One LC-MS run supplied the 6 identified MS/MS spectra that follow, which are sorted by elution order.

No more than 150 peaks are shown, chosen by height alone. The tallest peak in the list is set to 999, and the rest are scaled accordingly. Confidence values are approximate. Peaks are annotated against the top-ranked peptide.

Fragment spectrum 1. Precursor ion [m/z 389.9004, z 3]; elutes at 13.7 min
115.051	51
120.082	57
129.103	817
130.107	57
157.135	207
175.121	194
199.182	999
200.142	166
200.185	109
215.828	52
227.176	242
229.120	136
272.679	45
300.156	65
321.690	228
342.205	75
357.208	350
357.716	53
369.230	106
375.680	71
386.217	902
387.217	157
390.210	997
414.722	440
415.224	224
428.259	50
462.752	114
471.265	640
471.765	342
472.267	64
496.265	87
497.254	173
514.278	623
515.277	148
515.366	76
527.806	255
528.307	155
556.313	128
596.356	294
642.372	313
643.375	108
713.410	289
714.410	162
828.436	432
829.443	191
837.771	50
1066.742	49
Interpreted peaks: 199.182 -> a2, 386.217 -> y3, 471.265 -> y8^2+, 514.278 -> y4, 414.722 -> y7^2+, 828.436 -> y7, 357.208 -> y6^2+, 471.765 -> y8^2+ 13C, 642.372 -> y5, 713.410 -> y6, 527.806 -> y9^2+, 227.176 -> b2, 321.690 -> y5^2+, 415.224 -> y7^2+ 13C, 175.121 -> y1, 829.443 -> y7 13C, 497.254 -> y4-NH3, 200.142 -> int(AK), 714.410 -> y6 13C, 387.217 -> y3 13C, 528.307 -> y9^2+ 13C, 515.277 -> y4 13C, 229.120 -> int(LD), 462.752 -> y8-NH3^2+, 200.185 -> a2 13C, 643.375 -> y5 13C, 496.265 -> y4-H2O, 342.205 -> int(LLD), 300.156 -> int(LDA), 472.267 -> y8^2+ 13C2
Assignment: LLLDAKQPNR - very high

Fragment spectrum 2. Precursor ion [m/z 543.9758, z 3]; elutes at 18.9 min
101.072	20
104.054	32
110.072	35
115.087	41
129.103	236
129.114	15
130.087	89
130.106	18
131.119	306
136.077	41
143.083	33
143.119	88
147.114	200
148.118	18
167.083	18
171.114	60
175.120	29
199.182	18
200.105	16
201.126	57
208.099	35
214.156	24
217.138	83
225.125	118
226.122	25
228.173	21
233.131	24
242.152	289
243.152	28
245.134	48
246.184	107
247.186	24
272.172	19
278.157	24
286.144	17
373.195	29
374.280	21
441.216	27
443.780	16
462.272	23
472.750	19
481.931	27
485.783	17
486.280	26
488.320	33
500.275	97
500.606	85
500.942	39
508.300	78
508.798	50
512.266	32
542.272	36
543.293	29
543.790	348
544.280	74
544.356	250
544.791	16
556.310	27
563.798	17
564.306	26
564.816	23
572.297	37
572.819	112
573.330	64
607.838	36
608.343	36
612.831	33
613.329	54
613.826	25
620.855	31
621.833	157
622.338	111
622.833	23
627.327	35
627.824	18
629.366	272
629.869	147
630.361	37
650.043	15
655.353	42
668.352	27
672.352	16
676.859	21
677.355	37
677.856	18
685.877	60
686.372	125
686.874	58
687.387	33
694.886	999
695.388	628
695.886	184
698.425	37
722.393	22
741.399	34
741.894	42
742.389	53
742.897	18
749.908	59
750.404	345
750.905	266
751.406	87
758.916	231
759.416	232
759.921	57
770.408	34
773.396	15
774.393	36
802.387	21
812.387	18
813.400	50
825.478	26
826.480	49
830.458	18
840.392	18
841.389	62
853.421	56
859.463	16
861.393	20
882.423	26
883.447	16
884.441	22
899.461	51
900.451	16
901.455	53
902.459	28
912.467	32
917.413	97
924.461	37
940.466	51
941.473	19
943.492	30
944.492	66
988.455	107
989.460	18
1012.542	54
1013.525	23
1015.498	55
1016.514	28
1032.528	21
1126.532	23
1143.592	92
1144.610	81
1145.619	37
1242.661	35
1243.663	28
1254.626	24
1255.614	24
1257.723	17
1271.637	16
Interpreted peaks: 694.886 -> y11^2+, 695.388 -> y11^2+ 13C, 750.404 -> y12-NH3^2+, 242.152 -> b2, 629.366 -> y10^2+, 750.905 -> y12-NH3^2+ 13C, 129.103 -> y1-H2O, 759.416 -> y12^2+ 13C, 758.916 -> y12^2+, 147.114 -> y1, 695.886 -> y11^2+ 13C2, 629.869 -> y10^2+ 13C, 686.372 -> y11-NH3^2+, 225.125 -> b2-NH3, 572.819 -> y9^2+, 246.184 -> y2, 130.087 -> y1-NH3, 751.406 -> y12-NH3^2+ 13C2, 217.138 -> int(ML-CO), 508.300 -> y8^2+, 685.877 -> y11-H2O^2+, 749.908 -> y12-H2O^2+, 686.874 -> y11-NH3^2+ 13C, 759.921 -> y12^2+ 13C2, 742.389 -> b12^2+, 508.798 -> y8^2+ 13C, 245.134 -> int(ML), 488.320 -> y4, 104.054 -> immonium M, 620.855 -> y10-NH3^2+, 373.195 -> b3, 564.306 -> y9-NH3^2+, 486.280 -> b4, 247.186 -> y2 13C, 214.156 -> a2, 228.173 -> y2-H2O, 374.280 -> y3, 101.072 -> immonium Q, 742.897 -> b12^2+ 13C, 148.118 -> y1 13C, 130.106 -> y1-H2O 13C, 1257.723 -> y10, 443.780 -> y7^2+, 883.447 -> b7-NH3, 900.451 -> b7, 129.114 -> immonium R
Assignment: LQMLEERLENKVK - very high
Apparently also in the isolation window: VADM[Oxidation]LTYMK [z=2] - 171.114 -> b2, 278.157 -> y2, 286.144 -> b3, 441.216 -> y3, 542.272 -> y4, 655.353 -> y5, 802.387 -> y6, 917.413 -> y7, 988.455 -> y8

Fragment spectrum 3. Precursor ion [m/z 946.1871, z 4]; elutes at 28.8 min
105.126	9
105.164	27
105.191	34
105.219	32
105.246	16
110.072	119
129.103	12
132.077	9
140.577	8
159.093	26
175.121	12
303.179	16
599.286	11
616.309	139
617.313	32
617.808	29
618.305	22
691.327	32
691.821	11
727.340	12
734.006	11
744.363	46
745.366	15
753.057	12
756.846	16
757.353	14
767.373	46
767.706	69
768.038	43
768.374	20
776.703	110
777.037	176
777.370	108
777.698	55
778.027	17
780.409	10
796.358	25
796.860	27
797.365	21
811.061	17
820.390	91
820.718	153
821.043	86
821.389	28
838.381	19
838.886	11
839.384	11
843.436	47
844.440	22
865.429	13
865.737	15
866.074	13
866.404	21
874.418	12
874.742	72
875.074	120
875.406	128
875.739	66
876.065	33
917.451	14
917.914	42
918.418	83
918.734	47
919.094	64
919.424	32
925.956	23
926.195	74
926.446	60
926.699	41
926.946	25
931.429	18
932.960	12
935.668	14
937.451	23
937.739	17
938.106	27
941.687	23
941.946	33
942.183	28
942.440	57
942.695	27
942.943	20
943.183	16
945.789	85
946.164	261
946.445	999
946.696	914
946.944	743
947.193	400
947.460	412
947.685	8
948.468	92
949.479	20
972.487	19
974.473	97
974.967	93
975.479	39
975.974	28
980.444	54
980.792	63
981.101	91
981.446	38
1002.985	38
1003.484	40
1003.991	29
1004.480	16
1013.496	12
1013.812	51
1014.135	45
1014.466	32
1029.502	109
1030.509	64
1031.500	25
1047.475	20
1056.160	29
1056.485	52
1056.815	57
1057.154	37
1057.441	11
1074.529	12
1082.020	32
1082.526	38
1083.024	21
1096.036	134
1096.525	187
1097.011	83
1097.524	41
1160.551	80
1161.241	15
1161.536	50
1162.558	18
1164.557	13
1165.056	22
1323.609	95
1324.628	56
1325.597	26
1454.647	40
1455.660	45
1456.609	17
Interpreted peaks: 777.037 -> b20^3+ 13C, 820.718 -> b21^3+ 13C, 616.309 -> y6, 1096.036 -> b19^2+, 875.406 -> b22^3+ 13C2, 875.074 -> b22^3+ 13C, 110.072 -> immonium H, 776.703 -> b20^3+, 1029.502 -> y10, 777.370 -> b20^3+ 13C2, 974.473 -> b17^2+, 1323.609 -> y12, 974.967 -> b17^2+ 13C, 820.390 -> b21^3+, 918.418 -> b23^3+, 1160.551 -> y11, 874.742 -> b22^3+, 875.739 -> b22^3+ 13C3, 1030.509 -> y10 13C, 1056.815 -> b27^3+ 13C2, 777.698 -> b20^3+ 13C3, 980.444 -> b25^3+, 1056.485 -> b27^3+ 13C, 843.436 -> y8, 744.363 -> y7, 1455.660 -> y13 13C, 917.914 -> y16^2+, 1454.647 -> y13, 1003.484 -> b18^2+ 13C, 1002.985 -> b18^2+, 1057.154 -> b27^3+ 13C3, 941.946 -> precursor-NH3^4+, 617.313 -> y6 13C, 1003.991 -> b18^2+ 13C2, 1056.160 -> b27^3+, 796.860 -> y14^2+ 13C, 159.093 -> immonium W, 796.358 -> y14^2+, 941.687 -> precursor-H2O^4+, 1165.056 -> b20^2+ 13C, 844.440 -> y8 13C, 797.365 -> y14^2+ 13C2, 972.487 -> y9, 303.179 -> y3, 745.366 -> y7 13C, 1164.557 -> b20^2+, 175.121 -> y1, 727.340 -> y7-NH3, 599.286 -> y6-NH3
Assignment: FAQRETVDMRPVETTADGWHMYMGEVQPSEAGR - high

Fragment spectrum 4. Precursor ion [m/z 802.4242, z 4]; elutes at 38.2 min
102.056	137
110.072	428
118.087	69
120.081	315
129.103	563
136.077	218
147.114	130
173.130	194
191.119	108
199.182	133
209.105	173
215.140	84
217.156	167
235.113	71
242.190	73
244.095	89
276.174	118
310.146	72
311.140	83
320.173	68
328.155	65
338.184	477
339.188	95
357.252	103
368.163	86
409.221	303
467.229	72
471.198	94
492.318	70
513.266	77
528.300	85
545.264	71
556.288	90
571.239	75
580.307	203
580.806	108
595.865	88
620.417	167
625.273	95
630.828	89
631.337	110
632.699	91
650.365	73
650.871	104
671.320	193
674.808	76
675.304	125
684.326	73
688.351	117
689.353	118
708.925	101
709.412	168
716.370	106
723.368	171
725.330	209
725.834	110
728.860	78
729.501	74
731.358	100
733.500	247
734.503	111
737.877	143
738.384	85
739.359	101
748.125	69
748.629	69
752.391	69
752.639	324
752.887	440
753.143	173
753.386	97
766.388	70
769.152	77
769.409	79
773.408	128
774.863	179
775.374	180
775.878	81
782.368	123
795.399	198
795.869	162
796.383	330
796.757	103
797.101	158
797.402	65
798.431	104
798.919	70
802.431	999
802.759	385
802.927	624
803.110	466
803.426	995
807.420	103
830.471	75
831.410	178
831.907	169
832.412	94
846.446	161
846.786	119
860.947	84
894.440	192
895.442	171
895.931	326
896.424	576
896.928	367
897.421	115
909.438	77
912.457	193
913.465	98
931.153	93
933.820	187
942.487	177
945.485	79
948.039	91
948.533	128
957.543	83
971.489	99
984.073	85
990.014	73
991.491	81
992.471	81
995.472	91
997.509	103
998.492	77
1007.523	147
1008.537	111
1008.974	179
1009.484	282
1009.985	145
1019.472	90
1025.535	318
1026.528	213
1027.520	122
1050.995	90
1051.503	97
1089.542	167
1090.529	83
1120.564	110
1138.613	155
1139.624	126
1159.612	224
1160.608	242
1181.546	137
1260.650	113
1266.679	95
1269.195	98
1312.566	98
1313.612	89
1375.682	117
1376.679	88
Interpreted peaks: 129.103 -> y1-H2O, 1025.535 -> b9, 120.081 -> immonium F, 1160.608 -> y10 13C, 1159.612 -> y10, 136.077 -> immonium Y, 580.307 -> y10^2+, 912.457 -> b8, 894.440 -> b8-H2O, 942.487 -> y16^2+, 895.442 -> b8-H2O 13C, 1138.613 -> b10, 1007.523 -> b9-H2O, 737.877 -> y13^2+, 102.056 -> a1, 147.114 -> y1, 1139.624 -> b10 13C, 688.351 -> y12^2+, 1375.682 -> y12, 1260.650 -> y11, 580.806 -> y10^2+ 13C, 357.252 -> y3, 913.465 -> b8 13C, 1266.679 -> b11, 630.828 -> y11^2+, 1376.679 -> y12 13C, 368.163 -> int(GYF), 738.384 -> y13^2+ 13C, 860.947 -> y15^2+, 728.860 -> y13-H2O^2+, 513.266 -> b9^2+, 242.190 -> y2-H2O, 467.229 -> int(GYFV)
Assignment: ETELRPADLIQGYFVVDTPDADFEKPIK - high

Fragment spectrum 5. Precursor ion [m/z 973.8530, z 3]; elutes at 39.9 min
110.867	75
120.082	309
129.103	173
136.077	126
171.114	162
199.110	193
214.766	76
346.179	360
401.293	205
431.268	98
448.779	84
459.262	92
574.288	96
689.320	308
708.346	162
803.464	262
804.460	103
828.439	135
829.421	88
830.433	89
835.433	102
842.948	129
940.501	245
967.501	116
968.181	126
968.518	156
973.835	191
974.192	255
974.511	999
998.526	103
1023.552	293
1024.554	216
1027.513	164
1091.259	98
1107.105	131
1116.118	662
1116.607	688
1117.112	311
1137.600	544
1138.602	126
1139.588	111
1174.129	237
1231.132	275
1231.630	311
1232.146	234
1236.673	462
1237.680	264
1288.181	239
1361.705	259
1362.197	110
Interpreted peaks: 1116.118 -> y22^2+, 1137.600 -> y10, 1236.673 -> y11, 346.179 -> b3, 1231.630 -> y24^2+ 13C, 120.082 -> immonium F, 689.320 -> b6, 1023.552 -> y9, 1231.132 -> y24^2+, 1237.680 -> y11 13C, 803.464 -> y7, 1024.554 -> y9 13C, 401.293 -> y3, 199.110 -> b2, 1027.513 -> b10, 171.114 -> a2, 968.518 -> precursor-NH3^3+ 13C, 1107.105 -> y22-H2O^2+, 136.077 -> immonium Y, 1138.602 -> y10 13C, 968.181 -> precursor-NH3^3+, 804.460 -> y7 13C, 431.268 -> a4, 574.288 -> b5, 459.262 -> b4
Assignment: TPFIDDPAGLSGKDLGVVNGYSSLDILR - high

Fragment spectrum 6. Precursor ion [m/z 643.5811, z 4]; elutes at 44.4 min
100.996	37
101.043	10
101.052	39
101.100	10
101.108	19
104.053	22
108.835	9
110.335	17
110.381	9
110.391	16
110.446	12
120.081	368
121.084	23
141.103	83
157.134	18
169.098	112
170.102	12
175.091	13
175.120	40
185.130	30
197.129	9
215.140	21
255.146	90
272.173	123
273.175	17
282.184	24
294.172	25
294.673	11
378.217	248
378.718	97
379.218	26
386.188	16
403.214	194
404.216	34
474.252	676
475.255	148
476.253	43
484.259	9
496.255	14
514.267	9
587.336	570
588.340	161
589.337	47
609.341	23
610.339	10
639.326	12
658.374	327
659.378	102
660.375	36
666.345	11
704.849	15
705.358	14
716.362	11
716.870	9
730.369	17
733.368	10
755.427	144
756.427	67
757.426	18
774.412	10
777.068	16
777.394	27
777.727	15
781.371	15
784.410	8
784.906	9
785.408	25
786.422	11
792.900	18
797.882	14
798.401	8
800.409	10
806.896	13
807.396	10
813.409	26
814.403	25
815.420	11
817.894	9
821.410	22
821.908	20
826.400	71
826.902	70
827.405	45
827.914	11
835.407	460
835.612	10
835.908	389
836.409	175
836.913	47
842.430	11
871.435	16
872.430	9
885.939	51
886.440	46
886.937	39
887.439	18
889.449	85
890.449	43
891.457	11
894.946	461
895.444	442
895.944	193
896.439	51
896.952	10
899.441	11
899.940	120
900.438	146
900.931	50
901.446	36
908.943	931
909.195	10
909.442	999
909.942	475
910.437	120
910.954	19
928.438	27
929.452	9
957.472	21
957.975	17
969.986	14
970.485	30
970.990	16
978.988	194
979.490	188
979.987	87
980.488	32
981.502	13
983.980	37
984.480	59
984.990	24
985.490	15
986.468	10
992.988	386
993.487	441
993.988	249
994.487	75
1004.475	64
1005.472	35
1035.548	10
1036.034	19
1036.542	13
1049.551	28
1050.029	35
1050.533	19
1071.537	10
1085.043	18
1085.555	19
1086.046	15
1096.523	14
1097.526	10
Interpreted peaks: 909.442 -> b15^2+ 13C, 908.943 -> b15^2+, 474.252 -> y4, 587.336 -> y5, 909.942 -> b15^2+ 13C2, 835.407 -> b14^2+, 993.487 -> b17^2+ 13C, 835.908 -> b14^2+ 13C, 992.988 -> b17^2+, 120.081 -> immonium F, 658.374 -> y6, 993.988 -> b17^2+ 13C2, 378.217 -> y7^2+, 403.214 -> y3, 836.409 -> b14^2+ 13C2, 588.340 -> y5 13C, 475.255 -> y4 13C, 900.438 -> b15-H2O^2+ 13C, 755.427 -> y7, 272.173 -> y2, 899.940 -> b15-H2O^2+, 910.437 -> b15^2+ 13C3, 169.098 -> int(PA), 659.378 -> y6 13C, 378.718 -> y7^2+ 13C, 255.146 -> y2-NH3, 889.449 -> b7, 141.103 -> int(PA-CO), 994.487 -> b17^2+ 13C3, 826.400 -> b14-H2O^2+, 826.902 -> b14-H2O^2+ 13C, 756.427 -> y7 13C, 1004.475 -> b8, 984.480 -> b17-NH3^2+, 589.337 -> y5 13C2, 836.913 -> b14^2+ 13C3, 827.405 -> b14-H2O^2+ 13C2, 890.449 -> b7 13C, 175.120 -> y1, 983.980 -> b17-H2O^2+, 660.375 -> y6 13C2, 1005.472 -> b8 13C, 404.216 -> y3 13C, 185.130 -> int(AL), 379.218 -> y7^2+ 13C2, 294.172 -> y5^2+, 984.990 -> b17-NH3^2+ 13C, 282.184 -> int(PAL), 609.341 -> b5-H2O, 121.084 -> immonium F 13C, 104.053 -> immonium M, 215.140 -> a2, 957.472 -> b16^2+, 1085.043 -> b19^2+, 157.134 -> int(AL-CO), 757.426 -> y7 13C2, 273.175 -> y2 13C, 957.975 -> b16^2+ 13C, 386.188 -> y3-NH3, 777.068 -> y20^3+, 871.435 -> b7-H2O, 985.490 -> b17-NH3^2+ 13C2, 704.849 -> b11^2+, 496.255 -> b4-H2O, 806.896 -> b13^2+, 170.102 -> int(PA) 13C, 639.326 -> precursor-NH3^4+, 899.441 -> y16^2+, 891.457 -> b7 13C2, 294.673 -> y5^2+ 13C, 986.468 -> b8-H2O, 807.396 -> b13^2+ 13C, 733.368 -> b12^2+, 610.339 -> b5-H2O 13C, 774.412 -> b6, 514.267 -> b4, 484.259 -> int(PALAM)
Assignment: EIDRLFDDTFRGFGFPALAMPR - very high

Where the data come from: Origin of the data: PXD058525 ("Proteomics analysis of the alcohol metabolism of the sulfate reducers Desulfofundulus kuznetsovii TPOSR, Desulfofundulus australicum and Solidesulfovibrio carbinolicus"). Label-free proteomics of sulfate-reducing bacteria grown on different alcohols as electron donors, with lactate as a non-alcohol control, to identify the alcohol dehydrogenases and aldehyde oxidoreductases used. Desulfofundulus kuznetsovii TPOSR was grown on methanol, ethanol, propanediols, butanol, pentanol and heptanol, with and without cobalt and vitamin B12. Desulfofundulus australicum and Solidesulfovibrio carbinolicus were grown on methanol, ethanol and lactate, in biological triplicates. Sample details: material: cells; genotype: wild type; treatment: electron donor: ethanol; dose: 20 mM; medium: sulfate basal medium with cobalt and vitamin B12; time: mid-exponential phase. Proteolysis: trypsin. Note that the data were acquired on Orbitrap Exploris 480 with HCD fragmentation.